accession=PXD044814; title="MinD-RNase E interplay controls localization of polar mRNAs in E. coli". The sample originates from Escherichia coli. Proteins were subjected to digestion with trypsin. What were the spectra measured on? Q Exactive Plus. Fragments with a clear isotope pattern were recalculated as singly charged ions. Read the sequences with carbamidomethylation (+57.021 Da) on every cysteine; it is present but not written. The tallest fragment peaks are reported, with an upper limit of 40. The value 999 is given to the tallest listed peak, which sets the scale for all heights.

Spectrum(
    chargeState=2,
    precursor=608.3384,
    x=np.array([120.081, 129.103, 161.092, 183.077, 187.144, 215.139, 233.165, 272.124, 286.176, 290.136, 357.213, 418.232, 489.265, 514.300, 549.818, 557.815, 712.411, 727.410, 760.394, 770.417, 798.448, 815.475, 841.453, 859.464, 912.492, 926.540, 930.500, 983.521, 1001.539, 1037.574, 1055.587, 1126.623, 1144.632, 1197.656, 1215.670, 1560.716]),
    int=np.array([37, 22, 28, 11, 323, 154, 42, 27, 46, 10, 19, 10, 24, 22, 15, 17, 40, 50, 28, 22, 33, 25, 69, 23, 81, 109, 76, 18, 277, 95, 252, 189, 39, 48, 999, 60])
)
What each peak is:
mz,ion
161.092,y2
290.136,y3
418.232,y4
489.265,y5
760.394,y7
859.464,y8
930.500,y9
1001.539,y10
557.815,y11²⁺
215.139,b2
286.176,b3
357.213,b4
727.410,b7
798.448,b8
926.540,b9
1055.587,b10
1126.623,b11
272.124,y3-H2O
841.453,y8-H2O
912.492,y9-H2O
983.521,y10-H2O
1037.574,b10-H2O
187.144,a2
1215.670,prec
Proposed sequence: TLAAVRDAKEAA
Assignment confidence: 0.99
Elemental formula: C51H90N16O18
Backbone bonds with an ion: 10 of 11
Organism: Escherichia coli
Observed mass: 1214.662 Da
Stretches of unproven order: R6-D7